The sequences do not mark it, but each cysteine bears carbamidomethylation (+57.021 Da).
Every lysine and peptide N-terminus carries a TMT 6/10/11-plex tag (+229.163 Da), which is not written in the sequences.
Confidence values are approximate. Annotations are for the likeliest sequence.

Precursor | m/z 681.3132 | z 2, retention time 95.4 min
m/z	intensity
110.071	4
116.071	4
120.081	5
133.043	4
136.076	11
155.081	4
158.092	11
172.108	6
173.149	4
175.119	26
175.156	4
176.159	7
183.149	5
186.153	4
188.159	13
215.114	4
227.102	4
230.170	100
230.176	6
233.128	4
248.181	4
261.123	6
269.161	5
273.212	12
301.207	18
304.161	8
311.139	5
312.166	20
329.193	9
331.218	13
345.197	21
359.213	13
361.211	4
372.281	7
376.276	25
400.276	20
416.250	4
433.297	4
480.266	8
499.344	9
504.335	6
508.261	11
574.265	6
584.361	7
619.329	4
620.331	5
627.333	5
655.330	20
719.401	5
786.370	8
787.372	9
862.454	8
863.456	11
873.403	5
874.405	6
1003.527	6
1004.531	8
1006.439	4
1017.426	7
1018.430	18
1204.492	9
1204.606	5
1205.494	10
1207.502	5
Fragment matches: y1 +R 175.119 | y3 +PG 329.193 | y8 1017.426 | b1 +D 345.197 | b2 +Y 508.261 | b3 +F 655.330 | b4 +M 786.370 | b5 +S 873.403 | y1-NH3 158.092 | y2-NH3 215.114 | y3-NH3 312.166 | a2 480.266 | a3 627.333 | imm. F 120.081 | imm. C(cam) 133.043 | imm. Y 136.076 | intact tag 230.170 | b5 isotope 874.405
Top hit: DYFMSCPGR
Probability correct: 0.99
Modified residues: only the fixed ones
Elemental formula: C56[13C]4H89N14[15N]O17S2
Error: +0.9 ppm
Matched intensity: 45%
Observed mass: 1360.612 Da
Order not shown by the fragments: P7-G8

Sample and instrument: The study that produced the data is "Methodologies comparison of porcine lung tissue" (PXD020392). The origin of the sample is Sus scrofa domesticus. Recorded for this sample: material: lung tissue; tmt mix: control and hydrogen sulfide inhalation lung samples; fraction: fraction 4. Protein cleavage by trypsin. MS2 spectra: HCD, acquired on Orbitrap Fusion Lumos.